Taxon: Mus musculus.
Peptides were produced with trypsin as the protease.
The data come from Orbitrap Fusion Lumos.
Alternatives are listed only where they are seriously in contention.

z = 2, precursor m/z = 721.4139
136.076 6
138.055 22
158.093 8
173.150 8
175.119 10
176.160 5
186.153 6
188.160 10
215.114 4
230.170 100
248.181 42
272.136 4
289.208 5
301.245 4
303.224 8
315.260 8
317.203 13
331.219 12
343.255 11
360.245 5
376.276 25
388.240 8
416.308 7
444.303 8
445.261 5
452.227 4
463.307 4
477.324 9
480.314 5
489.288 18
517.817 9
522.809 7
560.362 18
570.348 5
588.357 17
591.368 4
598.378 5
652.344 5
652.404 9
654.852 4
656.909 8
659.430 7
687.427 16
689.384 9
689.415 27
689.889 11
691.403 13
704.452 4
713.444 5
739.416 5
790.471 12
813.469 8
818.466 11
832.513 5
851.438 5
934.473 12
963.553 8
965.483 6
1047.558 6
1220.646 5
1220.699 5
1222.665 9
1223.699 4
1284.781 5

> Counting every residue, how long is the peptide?
The peptide has 9 residues.

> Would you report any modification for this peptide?
Yes. To report: a TMT 6/10/11-plex tag on the N-terminus, oxidation on M7 and a TMT 6/10/11-plex tag on K9.

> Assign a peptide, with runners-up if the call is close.
1. [TMT6plex]-SATVVMM[Oxidation]TK[TMT6plex] [highly likely]
2. [TMT6plex]-SATVVM[Oxidation]MTK[TMT6plex] [less likely]
The peaks do not settle the modification site.

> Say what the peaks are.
{"230.17": "cleaved tag", "689.42": "p-CH4SO^2+", "376.28": "y1", "489.29": "b3", "560.36": "a4", "588.36": "b4", "687.43": "b5", "691.40": "y4-CH4SO", "317.20": "b1", "790.47": "a6", "818.47": "b6", "477.32": "y2", "388.24": "b2", "659.43": "a5", "570.35": "b4-H2O", "289.21": "a1", "360.25": "a2"}